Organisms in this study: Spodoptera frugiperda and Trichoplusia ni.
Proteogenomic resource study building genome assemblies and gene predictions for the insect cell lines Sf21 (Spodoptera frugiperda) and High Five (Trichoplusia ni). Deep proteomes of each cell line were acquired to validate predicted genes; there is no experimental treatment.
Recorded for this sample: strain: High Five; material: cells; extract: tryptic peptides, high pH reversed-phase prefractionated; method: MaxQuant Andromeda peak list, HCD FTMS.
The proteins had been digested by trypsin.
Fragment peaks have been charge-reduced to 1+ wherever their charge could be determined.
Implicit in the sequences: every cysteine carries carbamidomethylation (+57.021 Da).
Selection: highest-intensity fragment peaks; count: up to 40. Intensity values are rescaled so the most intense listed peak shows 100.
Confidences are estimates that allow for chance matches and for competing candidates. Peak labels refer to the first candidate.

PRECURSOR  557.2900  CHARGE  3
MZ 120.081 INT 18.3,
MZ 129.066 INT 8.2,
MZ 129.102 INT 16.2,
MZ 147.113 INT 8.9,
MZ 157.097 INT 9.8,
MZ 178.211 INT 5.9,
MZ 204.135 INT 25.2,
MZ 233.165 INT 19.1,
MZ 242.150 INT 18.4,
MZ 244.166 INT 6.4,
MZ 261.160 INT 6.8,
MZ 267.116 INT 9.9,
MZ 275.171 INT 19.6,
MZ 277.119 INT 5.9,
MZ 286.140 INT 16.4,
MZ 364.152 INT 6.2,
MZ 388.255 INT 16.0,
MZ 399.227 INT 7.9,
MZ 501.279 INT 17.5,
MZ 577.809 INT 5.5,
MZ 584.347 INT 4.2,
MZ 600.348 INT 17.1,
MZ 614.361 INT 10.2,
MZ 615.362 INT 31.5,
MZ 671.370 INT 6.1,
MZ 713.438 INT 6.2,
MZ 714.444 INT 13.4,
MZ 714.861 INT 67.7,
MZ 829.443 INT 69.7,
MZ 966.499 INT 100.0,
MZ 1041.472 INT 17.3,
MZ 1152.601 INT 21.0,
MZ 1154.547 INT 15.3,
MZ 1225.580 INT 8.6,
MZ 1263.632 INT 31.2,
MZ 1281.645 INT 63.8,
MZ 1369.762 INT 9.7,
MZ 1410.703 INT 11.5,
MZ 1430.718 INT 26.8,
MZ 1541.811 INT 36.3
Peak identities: 147.113 y1+ | 204.135 y2+ | 275.171 y3+ | 388.255 y4+ | 671.370 y7+ | 829.443 y9+ | 966.499 y10+ | 1152.601 y12+ | 1281.645 y13+ | 714.861 y14++ | 129.066 b2+ | 242.150 b3+ | 129.102 y1-H2O+ | 1263.632 y13-H2O+ | 1410.703 y14-H2O+ | 233.165 internal LF-CO | 261.160 internal LF | 277.119 internal FE | 364.152 internal FES | 120.081 F immonium
Putative IDs:
* GALFESVHGTAPDIAGK (prob. 99%)
PTMs: none; Error: +0.6 ppm; Intensity explained: 66%; Cleavages seen: 11 of 16; Precursor neutral mass: 1668.848 Da; Termini: one end was not made by the enzyme; Order not fixed by the main ion series: G1-A2, S6-V7, G9-T10, A11-D13